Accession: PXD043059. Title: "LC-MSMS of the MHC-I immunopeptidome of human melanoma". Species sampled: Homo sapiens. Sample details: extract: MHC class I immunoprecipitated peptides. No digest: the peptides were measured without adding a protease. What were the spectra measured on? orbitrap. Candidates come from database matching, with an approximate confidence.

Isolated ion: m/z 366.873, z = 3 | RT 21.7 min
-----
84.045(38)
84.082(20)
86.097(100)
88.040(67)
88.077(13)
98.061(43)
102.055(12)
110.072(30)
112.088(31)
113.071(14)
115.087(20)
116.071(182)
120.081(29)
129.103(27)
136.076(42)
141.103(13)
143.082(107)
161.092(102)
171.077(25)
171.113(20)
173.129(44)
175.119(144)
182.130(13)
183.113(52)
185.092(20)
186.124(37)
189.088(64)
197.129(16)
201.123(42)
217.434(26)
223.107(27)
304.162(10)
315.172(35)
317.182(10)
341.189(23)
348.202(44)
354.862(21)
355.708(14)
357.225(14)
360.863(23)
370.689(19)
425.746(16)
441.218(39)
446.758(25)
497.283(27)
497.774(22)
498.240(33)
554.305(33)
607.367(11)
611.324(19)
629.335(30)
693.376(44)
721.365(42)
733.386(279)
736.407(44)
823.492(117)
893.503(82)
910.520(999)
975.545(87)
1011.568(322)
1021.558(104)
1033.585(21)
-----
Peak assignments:
* 84.045 = immonium E-H2O
* 86.097 = immonium L/I
* 102.055 = immonium E
* 110.072 = immonium H
* 112.088 = immonium R-NH3
* 161.092 = a_2
* 171.077 = b_2-H2O
* 173.129 = int. SI-CO
* 175.119 = y_1
* 183.113 = int. SI-H2O
* 189.088 = b_2
* 201.123 = int. SI
* 304.162 = y_2
* 355.708 = y_5++
* 357.225 = int. SIR
* 441.218 = y_3
* 446.758 = y_7-H2O++
* 497.283 = y_8-H2O++
* 497.774 = y_8-NH3++
* 554.305 = y_4
* 693.376 = y_5-NH3
* 823.492 = y_6
* 893.503 = y_7-NH3
* 910.520 = y_7
* 1011.568 = y_8
Peptide candidates:
- STSIRIHER (99%)
PTMs: none; Formula: C45H79N17O15; Monoisotopic mass: 1097.5942 Da; Matched intensity: 60%; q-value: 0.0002; Protein's organism: Homo sapiens; Measured neutral mass: 1097.597 Da; Residues whose order the peaks leave open: none